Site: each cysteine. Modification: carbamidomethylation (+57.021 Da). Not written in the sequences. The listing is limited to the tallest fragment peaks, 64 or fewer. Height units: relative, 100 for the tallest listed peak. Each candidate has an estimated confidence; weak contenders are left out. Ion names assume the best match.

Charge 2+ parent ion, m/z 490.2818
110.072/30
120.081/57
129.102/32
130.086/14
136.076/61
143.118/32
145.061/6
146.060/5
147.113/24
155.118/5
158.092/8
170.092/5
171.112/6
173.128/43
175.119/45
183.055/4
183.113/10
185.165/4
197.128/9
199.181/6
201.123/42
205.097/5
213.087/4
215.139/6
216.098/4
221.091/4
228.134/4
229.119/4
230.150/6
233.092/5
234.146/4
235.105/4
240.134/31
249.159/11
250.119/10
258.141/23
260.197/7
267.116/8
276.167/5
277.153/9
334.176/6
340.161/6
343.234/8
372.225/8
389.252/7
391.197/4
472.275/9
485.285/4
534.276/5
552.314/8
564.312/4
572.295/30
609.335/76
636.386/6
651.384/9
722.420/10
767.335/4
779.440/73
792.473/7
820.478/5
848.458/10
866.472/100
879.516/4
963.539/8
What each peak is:
175.119,y1
276.167,y2
389.252,y3
552.314,y4
609.335,y5
722.420,y6
779.440,y7
866.472,y8
201.123,b2
158.092,y1-NH3
372.225,y3-NH3
848.458,y8-H2O
183.113,b2-H2O
240.134,b3-H2O
173.128,a2
230.150,a3
143.118,internal GI-CO
145.061,internal SG
171.112,internal GI
197.128,internal LT-H2O
215.139,internal LT
221.091,internal GY
228.134,internal GIG
249.159,internal YL-CO
277.153,internal YL
334.176,internal IGY
391.197,internal GIGY
136.076,immonium Y
Possible sequences:
#1 ISGIGYLTR (confidence 0.99)
PTMs: none | Formula: C44H74N12O13 | Monoisotopic mass: 978.5498 Da | Mass error: -0.8 ppm | Bonds covered: 8 of 8 | Neutral mass: 978.549 Da | Order not fixed by the main ion series: none

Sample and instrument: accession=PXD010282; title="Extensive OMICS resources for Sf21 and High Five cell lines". Species listed for the study: Spodoptera frugiperda and Trichoplusia ni. Recorded for this sample: strain: Sf21; material: cells; extract: tryptic peptides, high pH reversed-phase prefractionated; method: MaxQuant Andromeda peak list, HCD FTMS. Digestion of the proteins employed trypsin. Where isotope peaks gave a fragment's charge, it was converted to its singly charged m/z.